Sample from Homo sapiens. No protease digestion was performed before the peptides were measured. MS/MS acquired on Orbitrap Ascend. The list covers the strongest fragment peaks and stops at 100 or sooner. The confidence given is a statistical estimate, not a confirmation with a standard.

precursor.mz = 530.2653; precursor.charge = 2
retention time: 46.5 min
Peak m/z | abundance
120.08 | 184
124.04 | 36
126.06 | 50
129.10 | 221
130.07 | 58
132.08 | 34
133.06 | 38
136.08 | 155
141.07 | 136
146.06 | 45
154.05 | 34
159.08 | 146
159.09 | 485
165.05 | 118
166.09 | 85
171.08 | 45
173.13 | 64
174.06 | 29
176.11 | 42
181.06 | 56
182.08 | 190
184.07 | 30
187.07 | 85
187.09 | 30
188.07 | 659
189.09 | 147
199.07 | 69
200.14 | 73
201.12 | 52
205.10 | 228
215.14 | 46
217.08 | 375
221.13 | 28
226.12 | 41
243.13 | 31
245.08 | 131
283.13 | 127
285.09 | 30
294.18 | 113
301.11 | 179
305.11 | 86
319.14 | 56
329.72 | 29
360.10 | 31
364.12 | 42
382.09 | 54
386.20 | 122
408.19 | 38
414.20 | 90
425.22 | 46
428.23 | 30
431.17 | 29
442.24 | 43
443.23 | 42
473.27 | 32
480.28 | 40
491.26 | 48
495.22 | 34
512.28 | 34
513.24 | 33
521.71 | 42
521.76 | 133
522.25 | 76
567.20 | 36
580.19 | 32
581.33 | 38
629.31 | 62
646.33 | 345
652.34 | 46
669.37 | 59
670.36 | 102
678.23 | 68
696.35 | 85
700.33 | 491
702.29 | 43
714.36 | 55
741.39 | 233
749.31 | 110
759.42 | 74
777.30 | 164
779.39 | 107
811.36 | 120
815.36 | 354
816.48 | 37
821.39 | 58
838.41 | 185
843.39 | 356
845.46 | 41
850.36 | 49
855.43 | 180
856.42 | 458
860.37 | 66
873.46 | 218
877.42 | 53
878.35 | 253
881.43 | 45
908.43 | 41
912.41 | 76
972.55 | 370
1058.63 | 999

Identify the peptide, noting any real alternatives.
GENIKQANW (99%)

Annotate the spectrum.
159.09: Imm-W
646.33: y5
741.39: b7
205.10: y1
873.46: y7
838.41: b8-NH3
855.43: b8
301.11: b3
159.08: a2
386.20: a4
670.36: b6
414.20: b4
187.07: b2
629.31: y5-NH3
319.14: y2
652.34: b6-H2O
442.24: int KQAN
187.09: y1-H2O
Likely also present: SEM[Oxidation]DTSVKF, charge 2, m/z 530.24; its peaks: y1 166.09, b2 217.08, y2 294.18, b3 364.12, y4 480.28, b5 580.19, y5 581.33, y6 696.35, y7 843.39